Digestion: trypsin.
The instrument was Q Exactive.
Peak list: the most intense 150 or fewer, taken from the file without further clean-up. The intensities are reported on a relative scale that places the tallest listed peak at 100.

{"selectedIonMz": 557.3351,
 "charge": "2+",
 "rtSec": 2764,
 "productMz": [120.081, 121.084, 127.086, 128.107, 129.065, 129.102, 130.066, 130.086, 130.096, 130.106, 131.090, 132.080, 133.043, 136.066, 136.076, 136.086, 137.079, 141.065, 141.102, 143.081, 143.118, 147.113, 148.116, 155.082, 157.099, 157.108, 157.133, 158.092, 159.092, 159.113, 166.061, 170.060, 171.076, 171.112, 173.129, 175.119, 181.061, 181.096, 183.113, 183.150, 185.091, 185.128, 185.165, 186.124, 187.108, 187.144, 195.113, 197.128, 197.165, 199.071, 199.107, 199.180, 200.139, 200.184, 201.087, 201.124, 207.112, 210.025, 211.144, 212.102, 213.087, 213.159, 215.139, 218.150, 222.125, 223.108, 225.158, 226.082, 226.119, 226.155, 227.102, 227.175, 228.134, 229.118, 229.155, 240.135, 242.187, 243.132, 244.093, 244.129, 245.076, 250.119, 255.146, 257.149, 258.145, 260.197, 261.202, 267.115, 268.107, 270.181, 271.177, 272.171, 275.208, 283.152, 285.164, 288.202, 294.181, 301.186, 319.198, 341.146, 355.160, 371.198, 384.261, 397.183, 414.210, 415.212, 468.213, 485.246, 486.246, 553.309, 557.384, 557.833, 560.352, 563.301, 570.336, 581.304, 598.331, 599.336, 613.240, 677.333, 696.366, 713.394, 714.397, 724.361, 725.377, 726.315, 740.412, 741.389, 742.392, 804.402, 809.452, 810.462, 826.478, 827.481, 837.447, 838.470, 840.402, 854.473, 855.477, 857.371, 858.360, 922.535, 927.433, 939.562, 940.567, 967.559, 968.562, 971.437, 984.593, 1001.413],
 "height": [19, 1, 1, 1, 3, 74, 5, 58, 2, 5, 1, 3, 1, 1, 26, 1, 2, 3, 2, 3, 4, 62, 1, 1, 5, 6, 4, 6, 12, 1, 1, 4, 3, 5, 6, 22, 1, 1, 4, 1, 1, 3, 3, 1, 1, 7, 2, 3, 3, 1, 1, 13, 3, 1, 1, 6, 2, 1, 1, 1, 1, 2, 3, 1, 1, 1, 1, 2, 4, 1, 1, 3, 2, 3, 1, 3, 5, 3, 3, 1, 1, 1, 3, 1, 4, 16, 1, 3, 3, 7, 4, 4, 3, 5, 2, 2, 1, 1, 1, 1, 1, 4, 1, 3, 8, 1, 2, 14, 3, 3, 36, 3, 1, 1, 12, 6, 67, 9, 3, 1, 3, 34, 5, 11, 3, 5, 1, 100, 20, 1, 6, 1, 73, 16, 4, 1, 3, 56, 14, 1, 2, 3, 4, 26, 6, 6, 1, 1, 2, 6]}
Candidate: RQEALE(me)LIK (confidence 0.90)
Molecular formula: C49H88N14O15
Precursor mass error: +0.3 ppm
Explained intensity: 66%
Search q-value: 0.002
Precursor neutral mass: 1112.656 Da
Residues whose order the peaks leave open: R1-Q2
Labelled peaks: 129.102 (y1-H2O) | 130.086 (y1-NH3) | 131.090 (y1-NH3 M+1) | 147.113 (y1) | 148.116 (y1 M+1) | 157.133 (int. AL-CO) | 185.128 (int. AL) | 199.180 (int. LI-CO) | 200.184 (int. LI-CO M+1) | 201.087 (int. EA) | 227.175 (int. LI) | 229.155 (int. LE(me)-CO) | 242.187 (y2-H2O) | 257.149 (int. LE(me)) | 260.197 (y2) | 261.202 (y2 M+1) | 285.164 (b2) | 371.198 (b6^2) | 397.183 (b3-NH3) | 414.210 (b3) | 415.212 (b3 M+1) | 485.246 (b4) | 486.246 (b4 M+1) | 570.336 (a5) | 581.304 (b5-NH3) | 598.331 (b5) | 599.336 (b5 M+1) | 713.394 (a6) | 714.397 (a6 M+1) | 724.361 (b6-NH3) | 741.389 (b6) | 742.392 (b6 M+1) | 826.478 (a7) | 827.481 (a7 M+1) | 837.447 (b7-NH3) | 854.473 (b7) | 855.477 (b7 M+1) | 939.562 (a8) | 940.567 (a8 M+1) | 967.559 (b8) | 968.562 (b8 M+1)